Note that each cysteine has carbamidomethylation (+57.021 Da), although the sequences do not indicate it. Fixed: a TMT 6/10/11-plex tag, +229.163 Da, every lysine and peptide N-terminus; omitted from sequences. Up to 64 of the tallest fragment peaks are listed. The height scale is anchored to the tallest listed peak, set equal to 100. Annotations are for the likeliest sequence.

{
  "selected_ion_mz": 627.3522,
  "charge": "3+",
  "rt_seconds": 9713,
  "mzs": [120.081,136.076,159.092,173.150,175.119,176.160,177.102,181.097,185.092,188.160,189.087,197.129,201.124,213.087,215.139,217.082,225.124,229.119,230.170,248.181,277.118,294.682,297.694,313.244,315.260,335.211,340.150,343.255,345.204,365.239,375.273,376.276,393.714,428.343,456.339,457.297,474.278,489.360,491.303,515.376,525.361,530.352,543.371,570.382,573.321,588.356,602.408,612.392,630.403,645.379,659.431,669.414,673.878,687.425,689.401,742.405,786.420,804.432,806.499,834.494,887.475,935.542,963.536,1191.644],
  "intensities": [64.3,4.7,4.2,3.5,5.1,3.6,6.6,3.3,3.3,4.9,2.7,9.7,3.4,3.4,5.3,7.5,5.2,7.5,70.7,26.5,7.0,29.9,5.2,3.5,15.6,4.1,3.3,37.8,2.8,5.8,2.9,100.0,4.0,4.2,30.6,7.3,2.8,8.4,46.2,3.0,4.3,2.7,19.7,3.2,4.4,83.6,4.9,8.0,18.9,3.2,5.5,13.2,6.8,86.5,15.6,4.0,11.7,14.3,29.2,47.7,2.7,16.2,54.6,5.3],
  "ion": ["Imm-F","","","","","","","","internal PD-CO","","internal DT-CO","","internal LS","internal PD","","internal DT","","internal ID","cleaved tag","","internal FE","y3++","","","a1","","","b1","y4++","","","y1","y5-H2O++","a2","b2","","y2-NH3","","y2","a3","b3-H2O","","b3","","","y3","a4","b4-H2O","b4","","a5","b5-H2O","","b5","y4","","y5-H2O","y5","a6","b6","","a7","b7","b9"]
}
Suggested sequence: LLSSGFEIDTPDK
Assignment confidence: 99%
Other contenders: none close
Modified residues: only the fixed ones; Calculated mass: 1879.0344 Da; Mass error: +0.2 ppm; Matched intensity: 85%; Protein: Serine/threonine-protein phosphatase 6 regulatory ankyrin repeat subunit B (ANKRD44, Q8N8A2); Organism: Homo sapiens; Residues whose order the peaks leave open: none

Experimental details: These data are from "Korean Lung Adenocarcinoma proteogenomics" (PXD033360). The sample was obtained from Homo sapiens. Experimental condition: material: lung tissue; clinical group: never-smoker lung adenocarcinoma without EGFR or ALK alteration; extract: tryptic peptides, high-pH reversed-phase fraction, global proteome; fraction: 1. Digest: trypsin. The mass spectrometer used was Q Exactive, with HCD as the fragmentation method.